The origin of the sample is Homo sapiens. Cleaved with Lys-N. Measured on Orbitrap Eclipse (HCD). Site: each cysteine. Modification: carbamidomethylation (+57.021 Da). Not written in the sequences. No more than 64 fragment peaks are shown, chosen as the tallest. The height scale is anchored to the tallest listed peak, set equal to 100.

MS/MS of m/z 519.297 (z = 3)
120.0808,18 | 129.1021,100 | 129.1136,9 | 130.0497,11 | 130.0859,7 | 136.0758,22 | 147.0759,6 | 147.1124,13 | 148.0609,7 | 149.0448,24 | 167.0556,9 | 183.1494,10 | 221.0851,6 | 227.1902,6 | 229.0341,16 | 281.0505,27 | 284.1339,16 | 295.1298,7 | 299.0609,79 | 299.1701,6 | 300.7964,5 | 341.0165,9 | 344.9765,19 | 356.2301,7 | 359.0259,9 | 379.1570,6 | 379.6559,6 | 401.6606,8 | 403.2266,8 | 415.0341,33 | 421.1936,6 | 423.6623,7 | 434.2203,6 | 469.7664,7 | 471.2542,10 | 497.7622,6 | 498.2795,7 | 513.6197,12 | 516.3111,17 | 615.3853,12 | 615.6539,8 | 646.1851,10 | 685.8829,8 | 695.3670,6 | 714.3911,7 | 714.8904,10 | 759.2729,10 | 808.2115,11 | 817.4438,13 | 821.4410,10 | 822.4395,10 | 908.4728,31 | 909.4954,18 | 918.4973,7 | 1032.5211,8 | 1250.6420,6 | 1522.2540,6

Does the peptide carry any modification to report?
The answer is no.

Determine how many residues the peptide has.
Length: 15 residues.

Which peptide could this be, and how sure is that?
#1 KGPLKNTSDVINAAK (0.99)

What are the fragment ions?
y1-H2O = 129.10 | y1-NH3 = 130.09 | y1 = 147.11 | y4 = 403.23 | b9²⁺ = 471.25 | parent-NH3³⁺ = 513.62 | y5 = 516.31 | y6 = 615.39 | y13²⁺ = 685.88 | y14²⁺ = 714.39 | y14²⁺ isotope = 714.89 | y8 = 817.44 | y9 = 918.50 | y10 = 1032.52